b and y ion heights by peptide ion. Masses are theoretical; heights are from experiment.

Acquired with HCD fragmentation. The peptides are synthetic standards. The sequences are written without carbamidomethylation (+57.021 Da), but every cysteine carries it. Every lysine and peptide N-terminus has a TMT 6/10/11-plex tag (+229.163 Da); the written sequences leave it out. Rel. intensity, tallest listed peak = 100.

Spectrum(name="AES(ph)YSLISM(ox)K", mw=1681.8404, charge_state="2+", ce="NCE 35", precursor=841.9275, masses=[301.207, 376.276, 430.250, 523.311, 610.343, 836.511, 847.344, 923.543, 960.428, 1073.512, 1086.607], heights=[80, 79, 100, 7, 29, 7, 4, 6, 5, 8, 5], assignment=["b1+", "y1+", "b2+", "y2+", "y3+", "y5+", "b5+", "y6+", "b6+", "b7+", "y7+"])

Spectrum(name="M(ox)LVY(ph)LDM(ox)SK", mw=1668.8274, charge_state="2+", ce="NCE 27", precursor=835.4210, masses=[376.276, 377.206, 463.308, 490.290, 589.358, 610.343, 725.370, 832.388, 838.454, 945.472, 1060.499, 1081.484, 1180.552, 1293.636], heights=[34, 65, 30, 34, 36, 100, 20, 14, 14, 7, 51, 22, 16, 14], assignment=["y1+", "b1+", "y2+", "b2+", "b3+", "y3+", "y4+", "b4+", "y5+", "b5+", "b6+", "y6+", "y7+", "y8+"])

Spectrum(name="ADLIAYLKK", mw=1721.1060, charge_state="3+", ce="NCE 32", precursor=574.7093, masses=[301.207, 367.270, 376.276, 416.234, 423.812, 505.344, 529.318, 540.863, 597.405, 642.402, 653.947, 673.926, 711.460, 713.440, 733.534, 846.618, 876.503, 989.587, 1009.681, 1080.718], heights=[20, 11, 41, 76, 24, 35, 27, 46, 35, 33, 100, 33, 45, 37, 18, 10, 13, 11, 8, 10], assignment=["b1+", "y2++", "y1+", "b2+", "y3++", "y4++", "b3+", "y5++", "y6++", "b4+", "y7++", "b8++", "y8++", "b5+", "y2+", "y3+", "b6+", "b7+", "y4+", "y5+"])

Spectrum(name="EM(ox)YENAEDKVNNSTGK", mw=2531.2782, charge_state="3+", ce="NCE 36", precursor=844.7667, masses=[359.213, 376.276, 433.297, 506.248, 534.345, 621.377, 653.398, 710.912, 735.420, 775.433, 792.884, 798.354, 810.951, 842.419, 849.463, 867.973, 899.440, 932.494, 948.531, 1014.026, 1227.504], heights=[32, 11, 21, 5, 16, 21, 100, 21, 21, 11, 11, 5, 21, 5, 42, 21, 5, 11, 21, 16, 16], assignment=["b1+", "y1+", "y2+", "b2+", "y3+", "y4+", "y8++", "y9++", "y5+", "y10++", "b9++", "b4+", "y11++", "b10++", "y6+", "y12++", "b11++", "y13++", "y7+", "y14++", "b8+"])

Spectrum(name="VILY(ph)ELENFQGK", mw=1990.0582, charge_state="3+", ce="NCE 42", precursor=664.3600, masses=[329.239, 376.276, 433.297, 442.323, 555.407, 561.356, 708.424, 798.436, 822.467, 927.479, 1040.563], heights=[35, 37, 100, 52, 57, 34, 10, 24, 7, 60, 11], assignment=["b1+", "y1+", "y2+", "b2+", "b3+", "y3+", "y4+", "b4+", "y5+", "b5+", "b6+"])

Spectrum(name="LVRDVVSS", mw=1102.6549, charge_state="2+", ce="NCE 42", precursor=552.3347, masses=[106.050, 193.082, 343.254, 357.229, 406.763, 456.297, 499.813, 598.424, 662.347, 713.451, 761.415, 812.519, 911.588], heights=[8, 21, 15, 100, 20, 12, 13, 1, 3, 4, 7, 5, 2], assignment=["y1+", "y2+", "b1+", "b4++", "b5++", "b6++", "b7++", "b3+", "y6+", "b4+", "y7+", "b5+", "b6+"])

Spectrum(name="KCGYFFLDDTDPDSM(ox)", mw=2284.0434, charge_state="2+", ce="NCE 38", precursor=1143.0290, masses=[166.053, 253.085, 368.112, 465.165, 580.192, 587.428, 687.886, 745.399, 747.459, 802.913, 804.480, 853.437, 910.950, 959.477, 967.544, 1016.990, 1114.612, 1261.680, 1374.764, 1489.791, 1604.818, 1820.893], heights=[44, 91, 15, 100, 6, 57, 19, 57, 13, 50, 17, 5, 32, 4, 33, 2, 29, 18, 5, 7, 6, 2], assignment=["y1+", "y2+", "y3+", "y4+", "y5+", "b1+", "b7++", "b8++", "b2+", "b9++", "b3+", "b10++", "b11++", "b12++", "b4+", "b13++", "b5+", "b6+", "b7+", "b8+", "b9+", "b11+"])

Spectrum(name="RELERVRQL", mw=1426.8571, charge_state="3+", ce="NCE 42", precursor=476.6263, masses=[132.102, 193.639, 258.161, 260.160, 314.703, 336.219, 379.224, 386.271, 400.741, 416.262, 457.274, 506.809, 515.330, 521.804, 584.859, 757.441], heights=[43, 57, 50, 14, 14, 43, 50, 36, 71, 43, 79, 86, 100, 21, 14, 21], assignment=["y1+", "b1++", "b2++", "y2+", "b3++", "y5++", "b4++", "b1+", "y6++", "y3+", "b5++", "b6++", "y4+", "y8++", "b7++", "b4+"])

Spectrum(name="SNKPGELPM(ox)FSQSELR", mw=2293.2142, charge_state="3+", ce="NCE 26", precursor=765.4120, masses=[175.119, 288.203, 394.755, 536.314, 555.766, 592.856, 714.900, 719.368, 866.437, 1004.017, 1060.559, 1110.525, 1184.704], heights=[15, 40, 30, 60, 25, 100, 10, 5, 5, 20, 5, 20, 10], assignment=["y1+", "y2+", "b3++", "b6++", "y9++", "b7++", "b9++", "y6+", "y7+", "b14++", "b15++", "y9+", "b7+"])